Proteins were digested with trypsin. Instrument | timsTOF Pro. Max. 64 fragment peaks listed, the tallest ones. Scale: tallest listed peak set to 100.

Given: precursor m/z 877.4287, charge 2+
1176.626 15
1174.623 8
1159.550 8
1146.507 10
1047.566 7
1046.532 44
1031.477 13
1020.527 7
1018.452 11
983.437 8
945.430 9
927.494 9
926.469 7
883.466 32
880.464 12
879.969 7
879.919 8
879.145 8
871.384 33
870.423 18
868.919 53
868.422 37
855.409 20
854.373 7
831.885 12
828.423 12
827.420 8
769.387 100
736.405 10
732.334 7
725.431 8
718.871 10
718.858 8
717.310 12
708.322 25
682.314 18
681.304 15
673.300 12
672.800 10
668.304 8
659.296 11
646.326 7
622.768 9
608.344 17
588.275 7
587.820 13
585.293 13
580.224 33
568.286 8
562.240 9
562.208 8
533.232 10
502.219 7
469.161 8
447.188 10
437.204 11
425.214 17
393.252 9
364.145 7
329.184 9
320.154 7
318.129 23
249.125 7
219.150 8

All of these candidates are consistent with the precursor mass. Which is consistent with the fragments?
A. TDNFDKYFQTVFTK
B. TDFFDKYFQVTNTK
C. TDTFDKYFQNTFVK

Candidate C, TDTFDKYFQNTFVK. b and y ions matched: 1 for A, 2 for B and 16 for C.

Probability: 0.99
What each peak is:
- TF internal, 249.125
- b3, 318.129
- y3, 393.252
- b4-H2O, 447.188
- b5-H2O, 562.208
- b5, 580.224
- y9++, 587.820
- y5, 608.344
- b11-NH3++, 672.800
- b11-NH3++ iso1, 673.300
- b11++, 681.304
- b6, 708.322
- y11++, 718.858
- y6, 736.405
- y12++, 769.387
- parent-H2O++, 868.422
- parent-NH3++, 868.919
- b7, 871.384
- y7, 883.466
- b8, 1018.452
- y8, 1046.532
- b9, 1146.507
- y9, 1174.623